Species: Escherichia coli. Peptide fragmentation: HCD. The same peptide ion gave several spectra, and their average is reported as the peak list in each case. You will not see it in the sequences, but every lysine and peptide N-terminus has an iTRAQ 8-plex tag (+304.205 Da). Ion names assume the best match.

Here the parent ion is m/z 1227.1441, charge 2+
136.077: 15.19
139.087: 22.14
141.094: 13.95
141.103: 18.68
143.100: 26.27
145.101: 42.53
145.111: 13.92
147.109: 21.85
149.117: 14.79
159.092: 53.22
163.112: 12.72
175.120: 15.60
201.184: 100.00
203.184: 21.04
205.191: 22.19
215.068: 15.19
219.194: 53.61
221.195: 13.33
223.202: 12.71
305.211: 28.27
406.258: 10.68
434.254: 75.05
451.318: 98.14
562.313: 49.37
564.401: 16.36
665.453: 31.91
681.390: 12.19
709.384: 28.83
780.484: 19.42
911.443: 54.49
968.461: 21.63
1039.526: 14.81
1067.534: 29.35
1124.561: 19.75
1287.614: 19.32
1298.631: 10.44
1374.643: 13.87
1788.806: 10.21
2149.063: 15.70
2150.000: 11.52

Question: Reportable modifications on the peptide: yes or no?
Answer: No reportable modification.

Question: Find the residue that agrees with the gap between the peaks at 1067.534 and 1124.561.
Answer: A difference of 57.027 is observed; it matches glycine (G), residue mass 57.021.

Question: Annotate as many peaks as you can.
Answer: 451.318: y1; 434.254: b1; 911.443: b5; 159.092: immonium W; 562.313: b2; 665.453: y3; 1067.534: b7; 709.384: b3; 305.211: whole tag; 968.461: b6; 1124.561: b8; 780.484: y4; 1287.614: b9; 564.401: y2; 136.077: immonium Y; 1039.526: a7; 1374.643: b10; 681.390: a3; 406.258: a1

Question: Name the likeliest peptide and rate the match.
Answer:
- EQFSDGVGYSWIDTLK, probability 0.99

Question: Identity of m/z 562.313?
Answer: Ion: b2. m/z: 562.313. Corresponds to the first 2 residues (EQ), charge 1+.

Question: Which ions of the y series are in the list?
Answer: y1, y2, y3 and y4.

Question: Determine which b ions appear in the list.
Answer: b1, b2, b3, b5, b6, b7, b8, b9 and b10.